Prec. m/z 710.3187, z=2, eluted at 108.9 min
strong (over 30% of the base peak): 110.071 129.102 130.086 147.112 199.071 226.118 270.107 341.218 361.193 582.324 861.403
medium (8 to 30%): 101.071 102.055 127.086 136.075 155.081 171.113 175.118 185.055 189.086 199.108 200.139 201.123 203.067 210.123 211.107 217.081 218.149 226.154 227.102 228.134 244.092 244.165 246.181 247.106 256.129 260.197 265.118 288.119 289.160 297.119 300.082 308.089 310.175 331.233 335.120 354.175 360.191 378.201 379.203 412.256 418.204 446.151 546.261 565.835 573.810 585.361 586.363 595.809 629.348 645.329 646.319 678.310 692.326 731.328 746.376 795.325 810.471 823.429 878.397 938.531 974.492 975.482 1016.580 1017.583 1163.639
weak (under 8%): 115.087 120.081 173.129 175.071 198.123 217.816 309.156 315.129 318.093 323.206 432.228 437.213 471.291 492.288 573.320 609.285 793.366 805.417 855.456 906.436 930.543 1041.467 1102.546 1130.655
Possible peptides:
1. DSDQLDTVQENR (prob. 99%)
Modified residues: none | Elemental formula: C55H90N18O26 | Cleavages seen: 10 of 11 | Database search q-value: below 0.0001 | Protein match: E3 ubiquitin-protein ligase UBR4 isoform X1 (ubr4, A0AC58IL79) | Residues: 1519-1530 | Measured neutral mass: 1418.623 Da | Residues the ladder does not order: D1-S2
Interpreted peaks:
m/z 101.071: immonium Q
m/z 102.055: immonium E
m/z 175.071: a(2)
m/z 175.118: y(1)
m/z 185.055: b(2)-H2O
m/z 203.067: b(2)
m/z 289.160: y(2)
m/z 300.082: b(3)-H2O
m/z 318.093: b(3)
m/z 418.204: y(3)
m/z 446.151: b(4)
m/z 546.261: y(4)
m/z 609.285: y(10)^2+
m/z 645.329: y(5)
m/z 746.376: y(6)
m/z 861.403: y(7)
m/z 974.492: y(8)
m/z 1102.546: y(9)
Further peaks fit a co-eluting peptide: GPTPQQTPTVAPPK, charge 2, m/z 709.89; its peaks: y(1) 147.112, b(2) 155.081, y(2) 244.165, b(3) 256.129, y(3) 341.218, y(4) 412.256, y(8) 810.471, y(9) 938.531, y(11) 1163.639

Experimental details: The sample is from Danio rerio. The sample: material: whole brain homogenate. enzyme=trypsin. Analysis was carried out on Q Exactive.